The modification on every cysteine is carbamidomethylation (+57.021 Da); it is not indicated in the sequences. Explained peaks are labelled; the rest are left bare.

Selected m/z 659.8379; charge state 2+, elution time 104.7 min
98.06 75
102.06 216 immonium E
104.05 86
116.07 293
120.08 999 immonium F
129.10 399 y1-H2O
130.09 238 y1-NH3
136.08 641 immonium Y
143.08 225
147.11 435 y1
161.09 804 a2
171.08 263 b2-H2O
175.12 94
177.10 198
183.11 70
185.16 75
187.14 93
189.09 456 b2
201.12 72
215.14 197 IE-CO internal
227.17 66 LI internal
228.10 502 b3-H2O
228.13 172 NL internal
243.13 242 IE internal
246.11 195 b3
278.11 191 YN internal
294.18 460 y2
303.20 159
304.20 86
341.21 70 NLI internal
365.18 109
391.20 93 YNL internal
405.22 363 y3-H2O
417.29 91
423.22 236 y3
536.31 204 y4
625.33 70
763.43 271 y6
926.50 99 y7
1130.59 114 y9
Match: TSGFYNLIEFK
Confidence: very strong, 99%
PTMs: none | Chemical formula: C63H91N13O18 | Mass error: +0.6 ppm | Matched intensity: 82% | Bonds covered: 8 of 10 | Neutral mass: 1317.661 Da

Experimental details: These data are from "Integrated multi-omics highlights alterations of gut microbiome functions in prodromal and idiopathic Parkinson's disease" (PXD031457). Conditions of this sample: organism: human gut metagenome; material: feces. Peptides were produced with trypsin as the protease. The data come from Q Exactive HF.